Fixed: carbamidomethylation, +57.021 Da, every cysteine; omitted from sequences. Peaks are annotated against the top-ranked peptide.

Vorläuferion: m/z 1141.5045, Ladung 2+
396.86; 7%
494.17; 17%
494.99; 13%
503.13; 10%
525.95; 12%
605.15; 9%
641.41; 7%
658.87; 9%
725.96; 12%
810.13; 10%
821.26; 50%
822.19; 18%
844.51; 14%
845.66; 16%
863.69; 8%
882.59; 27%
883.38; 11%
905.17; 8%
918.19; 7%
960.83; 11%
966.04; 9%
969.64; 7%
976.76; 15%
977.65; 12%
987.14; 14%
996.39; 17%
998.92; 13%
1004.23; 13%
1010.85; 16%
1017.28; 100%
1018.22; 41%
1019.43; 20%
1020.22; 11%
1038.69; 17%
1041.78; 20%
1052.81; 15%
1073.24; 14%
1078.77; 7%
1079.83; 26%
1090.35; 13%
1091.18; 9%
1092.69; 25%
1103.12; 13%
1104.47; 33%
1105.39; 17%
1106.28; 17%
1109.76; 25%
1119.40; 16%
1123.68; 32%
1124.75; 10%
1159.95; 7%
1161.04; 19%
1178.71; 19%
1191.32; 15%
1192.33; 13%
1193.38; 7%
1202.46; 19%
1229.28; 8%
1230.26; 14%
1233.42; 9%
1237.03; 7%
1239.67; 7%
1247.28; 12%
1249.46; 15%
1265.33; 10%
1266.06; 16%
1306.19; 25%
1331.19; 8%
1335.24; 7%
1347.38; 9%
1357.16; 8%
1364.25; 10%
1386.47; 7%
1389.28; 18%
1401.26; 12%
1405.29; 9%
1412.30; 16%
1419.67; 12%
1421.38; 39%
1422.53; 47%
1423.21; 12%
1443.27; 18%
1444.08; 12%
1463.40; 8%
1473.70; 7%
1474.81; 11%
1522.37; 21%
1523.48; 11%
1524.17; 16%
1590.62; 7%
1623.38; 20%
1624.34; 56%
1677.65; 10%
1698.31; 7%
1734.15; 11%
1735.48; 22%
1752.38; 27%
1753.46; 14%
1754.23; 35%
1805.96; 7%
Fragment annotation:
* 605.15 = y(5)
* 821.26 = y(7)
* 1017.28 = y(9)
* 1104.47 = y(10)
* 1191.32 = y(11)
* 1306.19 = y(12)
* 1421.38 = y(13)
* 1522.37 = y(14)
* 1623.38 = y(15)
* 1752.38 = y(16)
* 969.64 = y(18)^2
* 658.87 = b(6)
* 1265.33 = b(12)
* 1677.65 = b(16)
* 1735.48 = y(16)-NH3
* 1073.24 = b(10)-H2O
* 1247.28 = b(12)-H2O
* 1443.27 = b(14)-H2O
* 822.19 = y(7) M+1
* 1018.22 = y(9) M+1
* 1105.39 = y(10) M+1
* 1192.33 = y(11) M+1
* 1444.08 = b(14)-H2O M+1
* 1523.48 = y(14) M+1
* 1753.46 = y(16) M+1
Ranking:
1) EDVSVETTDDSSPVSEETDIK | near certain, 99%
Modifications: none
Molecular formula: C92H148N22O45
Error: -1.1 ppm
Share of listed intensity explained: 35%
Backbone bonds with an ion: 11 of 20
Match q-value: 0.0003
Precursor neutral mass: 2280.994 Da
Order not fixed by the main ion series: E1-V3, S4-V5, P13-V14, S15-E16, E17-K21

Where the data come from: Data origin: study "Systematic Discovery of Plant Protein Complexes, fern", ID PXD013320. Sample organism: Ceratopteris richardii. Conditions of this sample: run type: fraction series; material: frond extract; extract: native extract, size exclusion chromatography. Digestion enzyme: trypsin. Spectra from Orbitrap Fusion. Low-resolution MS/MS; allow 0.5 m/z on fragment masses.